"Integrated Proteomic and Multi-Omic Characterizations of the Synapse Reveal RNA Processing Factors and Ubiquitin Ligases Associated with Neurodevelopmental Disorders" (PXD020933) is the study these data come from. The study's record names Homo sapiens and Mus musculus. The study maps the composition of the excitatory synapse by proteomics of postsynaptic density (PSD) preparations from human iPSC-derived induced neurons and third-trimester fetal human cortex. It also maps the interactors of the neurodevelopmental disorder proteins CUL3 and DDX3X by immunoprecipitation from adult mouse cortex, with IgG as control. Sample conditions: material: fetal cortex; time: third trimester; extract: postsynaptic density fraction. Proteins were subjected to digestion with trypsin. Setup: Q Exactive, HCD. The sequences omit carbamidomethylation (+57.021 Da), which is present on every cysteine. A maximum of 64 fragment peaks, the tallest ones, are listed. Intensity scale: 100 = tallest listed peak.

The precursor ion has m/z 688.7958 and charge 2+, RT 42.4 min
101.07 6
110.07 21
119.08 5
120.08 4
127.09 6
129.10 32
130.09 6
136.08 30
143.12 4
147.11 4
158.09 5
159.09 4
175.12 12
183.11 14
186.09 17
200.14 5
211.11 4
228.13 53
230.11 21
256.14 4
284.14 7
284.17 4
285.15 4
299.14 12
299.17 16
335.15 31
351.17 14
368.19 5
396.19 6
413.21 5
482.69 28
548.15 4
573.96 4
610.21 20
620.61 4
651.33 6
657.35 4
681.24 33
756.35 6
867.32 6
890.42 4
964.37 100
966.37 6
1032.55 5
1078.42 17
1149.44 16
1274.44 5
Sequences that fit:
1) LNANPWACDCR - 0.99
PTMs: only the fixed ones
Formula: C56H85N19O18S2
Theoretical neutral mass: 1375.5761 Da
Share of listed intensity explained: 59%
Backbone bonds with an ion: 8 of 10
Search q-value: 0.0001
Residues whose order the peaks leave open: L1-N2, C8-D9
Marked peaks: 158.09 (y1-NH3); 159.09 (immonium W); 175.12 (y1); 186.09 (int(NA)); 200.14 (a2); 211.11 (b2-NH3); 228.13 (b2); 256.14 (int(PW-CO)); 284.14 (int(PW)); 299.17 (b3); 335.15 (y2); 396.19 (b4-NH3); 413.21 (b4); 482.69 (y7^2); 610.21 (y4); 681.24 (y5); 867.32 (y6); 964.37 (y7); 1078.42 (y8)